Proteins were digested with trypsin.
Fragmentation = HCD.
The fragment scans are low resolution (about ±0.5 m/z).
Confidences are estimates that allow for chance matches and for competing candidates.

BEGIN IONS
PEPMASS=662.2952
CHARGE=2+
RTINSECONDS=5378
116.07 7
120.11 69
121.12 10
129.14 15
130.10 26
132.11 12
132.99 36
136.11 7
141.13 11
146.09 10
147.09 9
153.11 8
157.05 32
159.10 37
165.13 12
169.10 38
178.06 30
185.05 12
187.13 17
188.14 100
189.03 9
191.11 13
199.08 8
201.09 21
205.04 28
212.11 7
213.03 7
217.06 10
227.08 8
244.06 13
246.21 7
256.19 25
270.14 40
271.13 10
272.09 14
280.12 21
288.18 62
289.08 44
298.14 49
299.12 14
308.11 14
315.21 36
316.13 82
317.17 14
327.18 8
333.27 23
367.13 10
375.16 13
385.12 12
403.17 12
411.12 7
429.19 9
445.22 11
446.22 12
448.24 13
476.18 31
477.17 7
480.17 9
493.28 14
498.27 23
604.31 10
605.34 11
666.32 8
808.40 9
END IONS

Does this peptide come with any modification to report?
Yes, specifically carbamidomethylation on C8.

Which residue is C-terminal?
W, that is, tryptophan.

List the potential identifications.
EWISPAFC(cam)QW
ID confidence: 0.99

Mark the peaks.
- Imm-F, 120.11
- Imm-W, 159.10
- y1-H2O, 187.13
- y1, 205.04
- a2, 288.18
- b2-H2O, 298.14
- y2-H2O, 315.21
- b2, 316.13
- y2, 333.27
- b3-H2O, 411.12
- b3, 429.19
- y3, 493.28
- b4-H2O, 498.27
- b6-H2O, 666.32
- y6, 808.40

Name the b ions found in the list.
b2 and b3.

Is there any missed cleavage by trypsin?
There are none.